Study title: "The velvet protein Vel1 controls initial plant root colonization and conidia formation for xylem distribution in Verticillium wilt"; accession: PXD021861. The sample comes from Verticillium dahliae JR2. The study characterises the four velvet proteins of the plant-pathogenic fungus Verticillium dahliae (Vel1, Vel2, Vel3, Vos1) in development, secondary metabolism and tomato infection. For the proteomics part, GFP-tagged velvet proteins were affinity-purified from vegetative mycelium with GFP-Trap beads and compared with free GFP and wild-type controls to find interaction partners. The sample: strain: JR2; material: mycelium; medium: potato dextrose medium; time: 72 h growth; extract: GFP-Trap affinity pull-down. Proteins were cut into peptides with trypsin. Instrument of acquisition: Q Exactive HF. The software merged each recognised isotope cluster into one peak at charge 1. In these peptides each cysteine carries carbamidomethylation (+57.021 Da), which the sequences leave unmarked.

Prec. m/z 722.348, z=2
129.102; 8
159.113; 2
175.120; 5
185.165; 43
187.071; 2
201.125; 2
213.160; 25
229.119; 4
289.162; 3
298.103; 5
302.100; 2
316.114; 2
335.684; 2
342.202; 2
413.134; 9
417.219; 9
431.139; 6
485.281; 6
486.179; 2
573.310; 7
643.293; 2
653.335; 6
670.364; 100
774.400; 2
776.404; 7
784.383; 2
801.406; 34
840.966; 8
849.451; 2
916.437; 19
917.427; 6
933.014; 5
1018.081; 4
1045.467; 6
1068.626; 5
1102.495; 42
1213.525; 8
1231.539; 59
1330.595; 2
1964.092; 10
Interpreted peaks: 175.12 -> y1 +R, 289.16 -> y2 +N, 417.22 -> y3 +Q, 573.31 -> y5 +GV, 670.36 -> y6 +P, 335.68 -> y6++, 801.41 -> y7 +M, 916.44 -> y8 +D, 1045.47 -> y9 +E, 1102.50 -> y10 +G, 1231.54 -> y11 +E, 1330.60 -> y12 +V, 213.16 -> b2 +IV, 342.20 -> b3 +E, 643.29 -> b6 +GED, 653.34 -> y6-NH3, 784.38 -> y7-NH3, 1213.53 -> y11-H2O, 185.17 -> a2, 187.07 -> EG internal, 201.13 -> VE-CO internal, 229.12 -> VE internal, 298.10 -> EGE-H2O internal, 302.10 -> GED internal, 316.11 -> EGE internal, 431.14 -> EGED internal
Potential peptides: {"IVEGEDMPGVQNR": "99%"}
Mods: none
Elemental formula: C59H98N18O22S
Calculated monoisotopic mass: 1442.6824 Da
Backbone bonds with an ion: 11 of 12
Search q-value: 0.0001
Measured neutral mass: 1442.681 Da
Residues the ladder does not order: G9-V10